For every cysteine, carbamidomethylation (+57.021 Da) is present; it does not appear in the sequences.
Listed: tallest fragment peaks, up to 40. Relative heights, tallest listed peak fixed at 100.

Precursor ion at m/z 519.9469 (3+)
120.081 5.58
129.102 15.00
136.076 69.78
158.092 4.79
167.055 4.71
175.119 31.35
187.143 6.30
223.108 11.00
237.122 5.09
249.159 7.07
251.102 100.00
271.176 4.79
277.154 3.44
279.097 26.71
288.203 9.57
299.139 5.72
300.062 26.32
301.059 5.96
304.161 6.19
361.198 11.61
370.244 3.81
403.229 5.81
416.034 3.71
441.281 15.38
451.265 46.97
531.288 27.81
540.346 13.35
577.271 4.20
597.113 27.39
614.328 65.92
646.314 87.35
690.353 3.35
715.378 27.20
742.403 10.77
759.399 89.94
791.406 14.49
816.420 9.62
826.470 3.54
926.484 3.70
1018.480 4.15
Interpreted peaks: y1 175.119, y2 288.203, y3 451.265, y4 614.328, y5 715.378, y6 816.420, y8 1018.480, b3 370.244, b4 441.281, b5 540.346, b7 742.403, y1-NH3 158.092, y2-NH3 271.176, b9-H2O 926.484, imm. Y 136.076
Proposed peptides:
1. KLQAVSDTTYYLR (confidence 99%)
Formula: C70H112N18O22
Calculated monoisotopic mass: 1556.8199 Da
Cleavages seen: 9 of 12
Organism: Drosophila melanogaster

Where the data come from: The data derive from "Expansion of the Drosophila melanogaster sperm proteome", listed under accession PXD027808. Biological source: Drosophila melanogaster. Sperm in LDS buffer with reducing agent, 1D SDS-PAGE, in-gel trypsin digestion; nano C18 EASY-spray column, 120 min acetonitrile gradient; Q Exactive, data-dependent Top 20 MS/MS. Recorded for this sample: strain: w1118; material: sperm from seminal vesicles; time: 7 days old; medium: cornmeal medium. Digestion enzyme: trypsin. Measurements were performed with Q Exactive as the instrument.